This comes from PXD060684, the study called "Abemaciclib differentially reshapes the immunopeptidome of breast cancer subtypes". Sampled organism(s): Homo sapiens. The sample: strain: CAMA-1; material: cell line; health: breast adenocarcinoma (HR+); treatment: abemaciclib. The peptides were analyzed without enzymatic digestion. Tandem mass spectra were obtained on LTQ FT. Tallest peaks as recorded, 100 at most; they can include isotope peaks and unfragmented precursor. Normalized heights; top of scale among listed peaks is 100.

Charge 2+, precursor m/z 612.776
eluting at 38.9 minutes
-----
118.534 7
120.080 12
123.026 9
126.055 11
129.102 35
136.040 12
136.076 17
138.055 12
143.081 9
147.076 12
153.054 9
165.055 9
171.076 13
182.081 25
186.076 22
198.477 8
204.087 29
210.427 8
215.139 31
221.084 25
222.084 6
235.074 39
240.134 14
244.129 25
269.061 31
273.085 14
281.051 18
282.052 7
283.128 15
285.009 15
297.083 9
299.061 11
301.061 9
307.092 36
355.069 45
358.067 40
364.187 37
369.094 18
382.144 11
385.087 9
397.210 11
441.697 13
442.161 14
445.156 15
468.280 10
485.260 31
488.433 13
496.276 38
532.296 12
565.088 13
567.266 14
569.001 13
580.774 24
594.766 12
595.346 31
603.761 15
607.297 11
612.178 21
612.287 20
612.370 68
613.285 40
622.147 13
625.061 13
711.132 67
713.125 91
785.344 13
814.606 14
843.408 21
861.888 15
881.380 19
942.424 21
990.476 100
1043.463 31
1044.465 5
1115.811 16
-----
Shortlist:
1. SM[Oxidation]FTEKTTTY, 0.90
Calculated monoisotopic mass: 1223.5380 Da
Intensity explained: 21%
Cleavages seen: 4 of 9
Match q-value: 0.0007
Source protein: PHD finger protein 20-like protein 1 (PHF20L1, A8MW92)
Position in protein: 613-622
Organism: Homo sapiens
Residues whose order the peaks leave open: S1-M2, T4-T8
Labelled peaks:
* 120.080 = F immonium
* 136.076 = Y immonium
* 171.076 = b2-CH4SO+
* 182.081 = y1+
* 235.074 = b2+
* 283.128 = y2+
* 382.144 = b3+
* 580.774 = prec-CH4SO++
* 843.408 = y7+
* 942.424 = b8+
* 990.476 = y8+
* 1043.463 = b9+
* 1044.465 = b9+ isotope